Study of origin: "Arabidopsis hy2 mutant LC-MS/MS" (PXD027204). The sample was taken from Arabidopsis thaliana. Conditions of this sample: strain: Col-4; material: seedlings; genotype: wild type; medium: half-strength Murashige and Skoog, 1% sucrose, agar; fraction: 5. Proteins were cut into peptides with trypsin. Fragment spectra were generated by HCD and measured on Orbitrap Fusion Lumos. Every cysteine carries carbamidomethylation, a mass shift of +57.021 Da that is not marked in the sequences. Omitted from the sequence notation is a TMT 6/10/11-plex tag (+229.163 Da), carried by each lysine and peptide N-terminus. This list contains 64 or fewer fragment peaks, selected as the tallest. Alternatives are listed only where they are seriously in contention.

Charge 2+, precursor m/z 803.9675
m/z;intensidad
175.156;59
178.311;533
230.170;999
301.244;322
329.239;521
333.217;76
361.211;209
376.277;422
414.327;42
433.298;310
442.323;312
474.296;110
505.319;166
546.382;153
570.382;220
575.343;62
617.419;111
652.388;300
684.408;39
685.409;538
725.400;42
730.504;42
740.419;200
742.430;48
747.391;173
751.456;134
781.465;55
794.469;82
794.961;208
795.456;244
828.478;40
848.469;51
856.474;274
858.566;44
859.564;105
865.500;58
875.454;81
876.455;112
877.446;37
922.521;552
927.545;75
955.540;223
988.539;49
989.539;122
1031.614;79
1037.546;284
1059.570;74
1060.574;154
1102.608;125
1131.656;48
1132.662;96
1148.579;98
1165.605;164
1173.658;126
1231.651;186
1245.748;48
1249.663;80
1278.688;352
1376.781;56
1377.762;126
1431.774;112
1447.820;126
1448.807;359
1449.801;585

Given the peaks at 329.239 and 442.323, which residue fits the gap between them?
The residue matching the gap of 113.084 is leucine or isoleucine (L/I), residue mass 113.084.

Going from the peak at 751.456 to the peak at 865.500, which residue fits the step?
The spacing comes out at 114.044. That corresponds to asparagine (N), residue mass 114.043.

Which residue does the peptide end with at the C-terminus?
It is lysine (K).

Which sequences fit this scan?
VLQDGNVFEK - almost certain, 99%

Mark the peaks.
230.17 -> intact tag | 301.24 -> a(1) | 329.24 -> b(1) | 376.28 -> y(1) | 414.33 -> a(2) | 442.32 -> b(2) | 505.32 -> y(2) | 570.38 -> b(3) | 652.39 -> y(3) | 685.41 -> b(4) | 725.40 -> b(5)-NH3 | 742.43 -> b(5) | 751.46 -> y(4) | 794.96 -> prec-H2O 2+ | 795.46 -> prec-NH3 2+ | 828.48 -> a(6) | 848.47 -> y(5)-NH3 | 856.47 -> b(6) | 865.50 -> y(5) | 922.52 -> y(6) | 927.55 -> a(7) | 955.54 -> b(7) | 1037.55 -> y(7) | 1102.61 -> b(8) | 1148.58 -> y(8)-NH3 | 1165.61 -> y(8) | 1231.65 -> b(9) | 1278.69 -> y(9)

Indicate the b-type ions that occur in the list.
b1, b2, b3, b4, b5, b6, b7, b8 and b9.